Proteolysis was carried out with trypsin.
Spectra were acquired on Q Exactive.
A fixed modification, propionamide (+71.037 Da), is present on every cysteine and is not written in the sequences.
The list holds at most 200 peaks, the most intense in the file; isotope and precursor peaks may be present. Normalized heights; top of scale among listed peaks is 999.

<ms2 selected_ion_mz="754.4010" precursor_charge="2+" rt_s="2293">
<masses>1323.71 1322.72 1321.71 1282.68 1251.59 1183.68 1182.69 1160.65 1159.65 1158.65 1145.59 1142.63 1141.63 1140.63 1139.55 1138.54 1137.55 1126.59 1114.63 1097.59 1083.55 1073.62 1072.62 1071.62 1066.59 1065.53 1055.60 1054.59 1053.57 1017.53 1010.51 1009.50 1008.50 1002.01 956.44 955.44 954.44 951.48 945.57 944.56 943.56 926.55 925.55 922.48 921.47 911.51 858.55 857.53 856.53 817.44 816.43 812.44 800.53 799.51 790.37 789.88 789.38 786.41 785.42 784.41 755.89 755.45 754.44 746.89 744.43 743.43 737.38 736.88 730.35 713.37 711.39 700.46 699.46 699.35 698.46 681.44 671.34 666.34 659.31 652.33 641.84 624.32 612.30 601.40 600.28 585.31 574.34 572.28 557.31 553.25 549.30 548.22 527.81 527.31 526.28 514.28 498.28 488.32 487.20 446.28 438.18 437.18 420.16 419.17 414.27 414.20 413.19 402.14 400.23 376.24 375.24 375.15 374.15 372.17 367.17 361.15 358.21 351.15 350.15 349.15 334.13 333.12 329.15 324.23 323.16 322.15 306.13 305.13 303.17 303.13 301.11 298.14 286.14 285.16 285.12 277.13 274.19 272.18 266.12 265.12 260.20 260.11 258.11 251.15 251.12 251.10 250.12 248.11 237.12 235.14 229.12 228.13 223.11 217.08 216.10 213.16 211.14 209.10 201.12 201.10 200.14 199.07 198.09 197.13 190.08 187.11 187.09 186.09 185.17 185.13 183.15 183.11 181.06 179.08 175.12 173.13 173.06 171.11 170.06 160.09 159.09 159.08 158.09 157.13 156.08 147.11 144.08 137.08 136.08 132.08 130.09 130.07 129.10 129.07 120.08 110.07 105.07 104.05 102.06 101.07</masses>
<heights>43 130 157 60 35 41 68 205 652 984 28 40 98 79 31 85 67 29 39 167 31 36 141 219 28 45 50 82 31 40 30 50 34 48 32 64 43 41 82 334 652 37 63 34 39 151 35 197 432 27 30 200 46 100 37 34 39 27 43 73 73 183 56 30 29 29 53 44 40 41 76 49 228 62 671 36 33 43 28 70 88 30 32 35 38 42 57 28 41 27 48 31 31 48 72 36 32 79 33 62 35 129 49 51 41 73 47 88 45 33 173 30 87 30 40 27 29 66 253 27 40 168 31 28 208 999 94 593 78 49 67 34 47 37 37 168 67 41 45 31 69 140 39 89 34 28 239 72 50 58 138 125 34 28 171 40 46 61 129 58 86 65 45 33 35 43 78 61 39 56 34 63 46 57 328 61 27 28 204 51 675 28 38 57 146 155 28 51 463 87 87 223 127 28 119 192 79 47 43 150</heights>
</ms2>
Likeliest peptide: WYSQSGTPLLTVR, 50%; or WYSQSGTPILTVR, 50%
Precursor neutral mass: 1506.787 Da
Interpreted peaks, taking the likeliest candidate:
mz,ion
101.07,imm(Q)
136.08,imm(Y)
137.08,imm(Y) isotope
158.09,y1-NH3
159.08,internal GT
159.09,imm(W)
160.09,imm(W) isotope
173.13,internal TV-CO
175.12,y1
183.11,internal TV-H2O
183.15,internal PL-CO
198.09,internal SQ-H2O
201.12,internal TV
211.14,internal PL
216.10,internal SQ
223.11,internal YS-CO
251.10,internal YS
274.19,y2
285.12,internal SQS-H2O
303.13,internal SQS
322.15,a2
323.16,a2 isotope
324.23,internal PLL
350.15,b2
351.15,b2 isotope
358.21,y3-NH3
375.24,y3
376.24,y3 isotope
419.17,b3-H2O
437.18,b3
438.18,b3 isotope
488.32,y4
527.31,y10-H2O(2+)
601.40,y5
698.46,y6
699.46,y6 isotope
700.46,y6 2nd isotope
799.51,y7
856.53,y8
857.53,y8 isotope
925.55,y9-H2O
926.55,y9-H2O isotope
943.56,y9
944.56,y9 isotope
945.57,y9 2nd isotope
1054.59,y10-NH3
1055.60,y10-NH3 isotope
1071.62,y10
1072.62,y10 isotope
1073.62,y10 2nd isotope
1140.63,y11-H2O
1141.63,y11-NH3
1142.63,y11-NH3 isotope
1158.65,y11
1159.65,y11 isotope
1160.65,y11 2nd isotope
1321.71,y12
1322.72,y12 isotope
1323.71,y12 2nd isotope
Probable second peptide in the scan: LHALESGMDVTYVQETVESHAQANPQR, 4+, precursor 753.36. Ions: b2 251.15, y3 400.23, y4 514.28, y5 585.31, y6 713.37, y7 784.41, y8 921.47, b9 954.44, y9 1008.50, y10 1137.55